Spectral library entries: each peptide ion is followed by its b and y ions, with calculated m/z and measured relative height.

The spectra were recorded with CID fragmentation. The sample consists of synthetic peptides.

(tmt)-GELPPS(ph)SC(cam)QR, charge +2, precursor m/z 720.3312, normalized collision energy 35
pk 287.192 4.00 <b1>, pk 303.178 7.00 <y2>, pk 359.123 8.00 <y5++>, pk 407.649 3.00 <y6++>, pk 416.234 24.00 <b2>, pk 456.176 6.00 <y7++>
pk 463.208 10.00 <y3>, pk 512.718 8.00 <y8++>, pk 529.318 74.02 <b3>, pk 550.240 43.99 <y4>, pk 577.239 7.00 <y9++>, pk 626.371 100.00 <b4>
pk 814.291 18.01 <y6>, pk 890.422 4.00 <b6>, pk 911.344 29.00 <y7>, pk 977.454 5.00 <b7>, pk 1024.428 9.00 <y8>, pk 1137.485 4.00 <b8>
pk 1153.471 1.00 <y9>, pk 1265.543 12.00 <b9>

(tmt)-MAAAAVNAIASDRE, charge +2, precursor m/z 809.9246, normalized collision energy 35
pk 304.162 25.00 <y2>, pk 361.211 27.00 <b1>, pk 381.193 1.00 <y7++>, pk 419.188 3.00 <y3>, pk 432.248 32.01 <b2>, pk 487.749 2.00 <y9++>
pk 503.285 34.01 <b3>, pk 506.221 8.00 <y4>, pk 523.267 2.00 <y10++>, pk 574.322 41.99 <b4>, pk 577.258 17.00 <y5>, pk 594.304 3.00 <y12++>
pk 645.359 54.00 <b5>, pk 690.342 11.00 <y6>, pk 736.398 100.00 <b13++>, pk 744.428 66.99 <b6>, pk 761.379 20.00 <y7>, pk 858.471 20.00 <b7>
pk 875.422 27.00 <y8>, pk 929.508 33.01 <b8>, pk 974.490 25.00 <y9>, pk 1042.592 28.00 <b9>, pk 1045.527 34.01 <y10>, pk 1113.629 15.00 <b10>
pk 1116.564 36.01 <y11>, pk 1187.601 35.01 <y12>, pk 1200.661 4.00 <b11>, pk 1258.639 43.99 <y13>, pk 1315.688 28.00 <b12>

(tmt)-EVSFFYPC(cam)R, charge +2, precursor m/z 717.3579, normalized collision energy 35
pk 335.150 2.00 <y2>, pk 359.213 46.00 <b1>, pk 432.202 21.00 <y3>, pk 458.281 23.00 <b2>, pk 545.313 20.00 <b3>, pk 595.266 18.99 <y4>
pk 692.382 33.01 <b4>, pk 742.334 20.00 <y5>, pk 839.450 91.99 <b5>, pk 889.403 21.00 <y6>, pk 976.435 62.01 <y7>, pk 1002.513 100.00 <b6>
pk 1075.503 58.01 <y8>, pk 1259.597 11.00 <b8>

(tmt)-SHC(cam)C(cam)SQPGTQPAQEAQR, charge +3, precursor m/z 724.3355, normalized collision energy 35
pk 303.178 2.00 <y2>, pk 307.650 2.00 <b3++>, pk 316.162 2.00 <y5++>, pk 374.215 8.00 <y3>, pk 387.665 4.00 <b4++>, pk 400.206 5.00 <y7++>
pk 431.181 6.00 <b5++>, pk 454.261 7.00 <b2>, pk 495.210 50.98 <b6++>, pk 503.257 8.00 <y4>, pk 543.737 4.00 <b7++>, pk 572.247 6.00 <b8++>
pk 591.797 100.00 <y11++>, pk 614.292 29.00 <b3>, pk 622.771 11.00 <b9++>, pk 631.316 10.00 <y5>, pk 655.826 3.00 <y12++>, pk 686.800 62.01 <b10++>
pk 702.353 6.00 <y6>, pk 770.845 5.00 <b12++>, pk 774.322 3.00 <b4>, pk 779.357 1.00 <y14++>, pk 799.406 81.98 <y7>, pk 834.875 8.00 <b13++>
pk 859.373 2.00 <y15++>, pk 861.354 4.00 <b5>, pk 899.396 10.00 <b14++>, pk 927.464 12.00 <y8>, pk 934.914 3.00 <b15++>, pk 989.413 68.02 <b6>
pk 998.944 5.00 <b16++>, pk 1028.512 4.00 <y9>, pk 1085.533 4.00 <y10>, pk 1086.466 3.00 <b7>, pk 1143.487 2.00 <b8>, pk 1182.586 35.01 <y11>
pk 1372.594 3.00 <b10>